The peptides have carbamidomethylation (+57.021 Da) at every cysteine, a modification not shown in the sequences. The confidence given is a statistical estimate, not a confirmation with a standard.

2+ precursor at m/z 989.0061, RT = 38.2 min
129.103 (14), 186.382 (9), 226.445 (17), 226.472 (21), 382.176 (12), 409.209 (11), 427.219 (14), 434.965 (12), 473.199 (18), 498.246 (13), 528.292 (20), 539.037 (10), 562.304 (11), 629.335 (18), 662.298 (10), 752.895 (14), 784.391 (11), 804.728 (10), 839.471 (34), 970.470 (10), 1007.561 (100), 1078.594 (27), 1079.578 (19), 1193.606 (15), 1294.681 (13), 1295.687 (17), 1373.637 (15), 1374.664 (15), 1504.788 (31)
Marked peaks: 427.219 DPLT internal; 473.199 b6; 528.292 y4; 629.335 y5; 752.895 y14 2+; 784.391 b9; 839.471 y7; 1007.561 y9; 1078.594 y10; 1193.606 y11; 1294.681 y12; 1295.687 y12 isotope; 1504.788 y14
Best match: SGGGVDPLTDAPAPITPQQR
Probability correct: 90%
Chemical formula: C84H137N25O30
Theoretical neutral mass: 1975.9963 Da
Matched intensity: 62%
Backbone bonds with an ion: 8 of 19

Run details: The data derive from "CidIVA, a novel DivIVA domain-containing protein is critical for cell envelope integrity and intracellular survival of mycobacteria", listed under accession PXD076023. Sample details: organism: Mycobacterium smegmatis; material: cell lysate immunoprecipitate; treatment: anti-FLAG pull-down; time: 12 h growth. Digestion protease: trypsin. Tandem mass spectra were obtained on orbitrap by means of HCD fragmentation.